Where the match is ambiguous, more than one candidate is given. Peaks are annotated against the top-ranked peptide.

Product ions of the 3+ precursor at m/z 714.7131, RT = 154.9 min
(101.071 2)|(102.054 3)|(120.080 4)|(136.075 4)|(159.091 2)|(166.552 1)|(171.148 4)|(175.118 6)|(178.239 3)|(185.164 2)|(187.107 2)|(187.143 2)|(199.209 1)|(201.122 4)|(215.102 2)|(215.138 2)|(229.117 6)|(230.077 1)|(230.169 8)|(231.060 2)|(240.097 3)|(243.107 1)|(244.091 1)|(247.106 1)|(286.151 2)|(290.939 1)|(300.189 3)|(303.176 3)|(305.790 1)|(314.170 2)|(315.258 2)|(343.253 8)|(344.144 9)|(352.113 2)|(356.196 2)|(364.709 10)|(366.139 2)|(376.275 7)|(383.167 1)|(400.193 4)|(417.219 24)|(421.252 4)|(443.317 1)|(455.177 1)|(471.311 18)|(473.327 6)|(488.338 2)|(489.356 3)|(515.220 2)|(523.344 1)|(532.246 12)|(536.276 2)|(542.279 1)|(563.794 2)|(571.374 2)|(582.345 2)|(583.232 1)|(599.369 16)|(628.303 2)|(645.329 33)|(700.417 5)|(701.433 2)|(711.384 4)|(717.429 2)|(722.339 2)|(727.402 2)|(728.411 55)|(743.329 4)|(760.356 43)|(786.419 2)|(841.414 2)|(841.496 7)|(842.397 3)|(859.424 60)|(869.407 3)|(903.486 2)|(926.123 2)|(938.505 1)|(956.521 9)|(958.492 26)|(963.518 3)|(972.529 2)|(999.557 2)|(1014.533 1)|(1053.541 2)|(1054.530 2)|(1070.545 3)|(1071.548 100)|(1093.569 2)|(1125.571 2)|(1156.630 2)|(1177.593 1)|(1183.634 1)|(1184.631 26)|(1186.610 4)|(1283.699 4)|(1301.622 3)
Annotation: 101.071 [imm Q], 102.054 [imm E], 175.118 [y1], 187.107 [internal VD-CO], 201.122 [internal LD-CO], 215.102 [internal VD], 229.117 [internal LD], 230.077 [internal DN], 230.169 [intact tag], 231.060 [internal DD], 243.107 [internal NQ], 286.151 [y2-NH3], 303.176 [y2], 314.170 [internal VVD], 315.258 [a1], 343.253 [b1], 344.144 [internal LDD], 400.193 [y3-NH3], 417.219 [y3], 443.317 [a2], 471.311 [b2], 515.220 [y4-NH3], 532.246 [y4], 571.374 [a3], 582.345 [b3-NH3], 599.369 [b3], 628.303 [y5-NH3], 645.329 [y5], 700.417 [a4], 711.384 [b4-NH3], 728.411 [b4], 743.329 [y6-NH3], 760.356 [y6], 841.414 [y7-H2O], 841.496 [b5], 842.397 [y7-NH3], 859.424 [y7], 938.505 [b6-H2O], 956.521 [b6], 958.492 [y8], 1053.541 [b7-H2O], 1054.530 [b7-NH3], 1071.548 [b7], 1156.630 [a8], 1184.631 [b8], 1186.610 [y10], 1283.699 [b9], 1301.622 [y11]
ID: [TMT6plex]-LQQELDDLVVDLDNQR, confident, 99%
Chemical formula: C88[13C]4H153N24[15N]O33; Precursor error: +0.4 ppm; Intensity explained: 82%; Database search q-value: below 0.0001; Organism: Felis catus; Stretches of unproven order: none

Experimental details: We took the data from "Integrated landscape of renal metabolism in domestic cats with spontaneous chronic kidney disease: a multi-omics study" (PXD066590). Sample species: Felis catus. Recorded for this sample: material: kidney cortex. Proteolysis: trypsin. The spectra were recorded on Orbitrap Fusion Lumos.